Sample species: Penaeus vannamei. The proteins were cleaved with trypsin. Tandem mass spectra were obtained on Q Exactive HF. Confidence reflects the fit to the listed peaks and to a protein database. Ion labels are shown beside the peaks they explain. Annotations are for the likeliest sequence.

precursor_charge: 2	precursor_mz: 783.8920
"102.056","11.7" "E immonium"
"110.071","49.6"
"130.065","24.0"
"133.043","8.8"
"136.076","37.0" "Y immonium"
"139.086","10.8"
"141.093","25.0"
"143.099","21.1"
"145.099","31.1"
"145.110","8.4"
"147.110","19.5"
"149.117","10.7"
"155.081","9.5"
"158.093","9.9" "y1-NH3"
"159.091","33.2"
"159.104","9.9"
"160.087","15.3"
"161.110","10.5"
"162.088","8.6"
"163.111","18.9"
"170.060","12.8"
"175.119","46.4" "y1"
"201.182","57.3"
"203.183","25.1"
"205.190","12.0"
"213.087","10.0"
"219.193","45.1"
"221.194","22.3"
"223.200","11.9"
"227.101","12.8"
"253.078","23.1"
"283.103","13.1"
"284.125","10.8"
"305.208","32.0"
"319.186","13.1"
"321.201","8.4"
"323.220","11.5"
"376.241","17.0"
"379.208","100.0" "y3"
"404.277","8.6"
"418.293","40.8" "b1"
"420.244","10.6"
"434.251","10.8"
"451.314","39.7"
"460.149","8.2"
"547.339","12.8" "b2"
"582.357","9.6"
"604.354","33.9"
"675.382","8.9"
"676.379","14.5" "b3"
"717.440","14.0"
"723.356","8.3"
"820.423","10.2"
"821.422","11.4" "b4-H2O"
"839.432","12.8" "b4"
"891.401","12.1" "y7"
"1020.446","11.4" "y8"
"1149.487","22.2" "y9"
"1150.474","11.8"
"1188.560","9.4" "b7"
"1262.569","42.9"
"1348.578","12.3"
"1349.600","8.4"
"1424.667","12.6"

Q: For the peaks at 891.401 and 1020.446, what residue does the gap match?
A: Gap: 129.045 | Match: glutamate (E) | Residue mass: 129.043

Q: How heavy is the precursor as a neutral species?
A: 1565.769 Da, from (m/z − 1.00728) × 2.

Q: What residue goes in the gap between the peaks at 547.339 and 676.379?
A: The difference is 129.040, which corresponds to glutamate (E), residue mass 129.043.

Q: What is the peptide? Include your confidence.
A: (itraq8)-LEEYSFDGFR
Reliability: 99%